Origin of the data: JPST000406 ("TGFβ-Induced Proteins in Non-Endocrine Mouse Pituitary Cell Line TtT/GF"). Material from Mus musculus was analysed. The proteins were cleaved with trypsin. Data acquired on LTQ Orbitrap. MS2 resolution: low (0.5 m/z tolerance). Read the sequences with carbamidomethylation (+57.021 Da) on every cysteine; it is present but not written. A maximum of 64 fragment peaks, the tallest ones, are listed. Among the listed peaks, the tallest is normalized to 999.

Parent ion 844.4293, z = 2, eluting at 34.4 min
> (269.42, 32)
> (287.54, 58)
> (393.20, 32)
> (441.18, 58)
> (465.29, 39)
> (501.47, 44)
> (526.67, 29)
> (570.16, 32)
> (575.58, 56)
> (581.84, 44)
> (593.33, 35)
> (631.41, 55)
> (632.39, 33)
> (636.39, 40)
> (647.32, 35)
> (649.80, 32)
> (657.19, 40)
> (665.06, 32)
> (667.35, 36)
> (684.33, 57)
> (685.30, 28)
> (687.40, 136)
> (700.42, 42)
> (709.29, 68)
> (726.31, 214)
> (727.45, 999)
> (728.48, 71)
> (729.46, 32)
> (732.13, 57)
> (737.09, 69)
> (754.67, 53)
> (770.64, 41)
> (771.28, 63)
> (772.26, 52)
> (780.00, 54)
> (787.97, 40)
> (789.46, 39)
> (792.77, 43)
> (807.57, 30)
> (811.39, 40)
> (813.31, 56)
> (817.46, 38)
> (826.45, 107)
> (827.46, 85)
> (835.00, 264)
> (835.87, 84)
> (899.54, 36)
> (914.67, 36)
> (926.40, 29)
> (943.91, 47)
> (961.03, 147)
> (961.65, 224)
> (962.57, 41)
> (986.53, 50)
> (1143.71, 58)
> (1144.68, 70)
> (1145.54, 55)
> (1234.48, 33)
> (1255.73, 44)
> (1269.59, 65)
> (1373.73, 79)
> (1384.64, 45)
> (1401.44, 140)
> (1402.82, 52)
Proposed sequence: NTVTQSASGDPEVDK(+6.02)K(+6.02)
Chance of being right: 99%
PTMs: a heavy SILAC label on K15 and a heavy SILAC label on K16; Calculated monoisotopic mass: 1686.8463 Da; Intensity explained: 47%; Protein: Eukaryotic translation initiation factor 2A (Eif2a, Q8BJW6); Observed mass: 1686.844 Da
Explained peaks: {"y_6": 727.45, "b_10": 961.65, "b_14": 1401.44, "y_13++": 687.40, "y_6 iso1": 728.48, "y_11": 1144.68, "y_14++": 737.09, "b_13-NH3": 1269.59, "b_8-H2O": 771.28, "b_7-H2O": 684.33, "b_6": 631.41, "y_11 iso1": 1145.54, "y_9": 986.53, "b_14-NH3": 1384.64, "y_12-NH3": 1255.73, "y_4": 501.47, "b_10 iso1": 962.57, "b_8": 789.46, "y_8": 899.54}